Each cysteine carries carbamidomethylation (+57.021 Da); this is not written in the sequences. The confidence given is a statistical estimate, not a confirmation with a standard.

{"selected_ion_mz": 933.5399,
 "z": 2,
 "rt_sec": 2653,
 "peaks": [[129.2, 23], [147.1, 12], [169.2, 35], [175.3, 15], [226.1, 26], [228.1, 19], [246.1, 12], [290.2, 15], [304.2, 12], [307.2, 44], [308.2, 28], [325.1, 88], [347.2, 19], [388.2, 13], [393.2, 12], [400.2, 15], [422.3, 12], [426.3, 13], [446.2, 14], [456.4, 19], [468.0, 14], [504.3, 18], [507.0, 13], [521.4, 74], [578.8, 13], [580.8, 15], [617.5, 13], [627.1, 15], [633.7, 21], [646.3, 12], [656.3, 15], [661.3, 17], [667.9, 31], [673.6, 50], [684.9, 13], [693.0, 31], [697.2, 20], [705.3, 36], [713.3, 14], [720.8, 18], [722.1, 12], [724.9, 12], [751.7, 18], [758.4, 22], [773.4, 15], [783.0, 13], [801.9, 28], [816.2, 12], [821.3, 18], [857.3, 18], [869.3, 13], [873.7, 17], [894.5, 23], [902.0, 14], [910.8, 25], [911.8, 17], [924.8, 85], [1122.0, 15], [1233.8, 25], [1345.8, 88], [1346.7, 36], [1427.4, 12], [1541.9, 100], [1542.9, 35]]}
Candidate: KPVPVPSGVTATVTGQTVK
Assignment confidence: 0.99
Modifications: none
Theoretical neutral mass: 1865.0622 Da
Share of listed intensity explained: 55%
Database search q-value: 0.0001
Taxon: Methylorubrum extorquens
Observed mass: 1865.065 Da
Residues whose order the peaks leave open: K1-P2, P6-S7, G8-V13, G15-Q16
Ions assigned: 129.2 (y1-H2O) | 147.1 (y1) | 226.1 (b2) | 228.1 (y2-H2O) | 246.1 (y2) | 307.2 (b3-H2O) | 325.1 (b3) | 347.2 (y3) | 422.3 (b4) | 504.3 (b5-NH3) | 521.4 (b5) | 617.5 (b13++) | 667.9 (b14++) | 673.6 (y14++) | 705.3 (b7) | 821.3 (y17++) | 924.8 (prec-H2O++) | 1233.8 (b13) | 1345.8 (y14) | 1346.7 (y14 13C) | 1541.9 (y16) | 1542.9 (y16 13C)

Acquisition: The sample comes from Methylorubrum extorquens PA1. The sample: strain: PA1; material: bacterial cells; setting: in planta (Arabidopsis thaliana phyllosphere). Peptides were generated by digestion with trypsin. Instrument and fragmentation method: Orbitrap Fusion, HCD. Expect fragment mass errors of up to 0.5 m/z.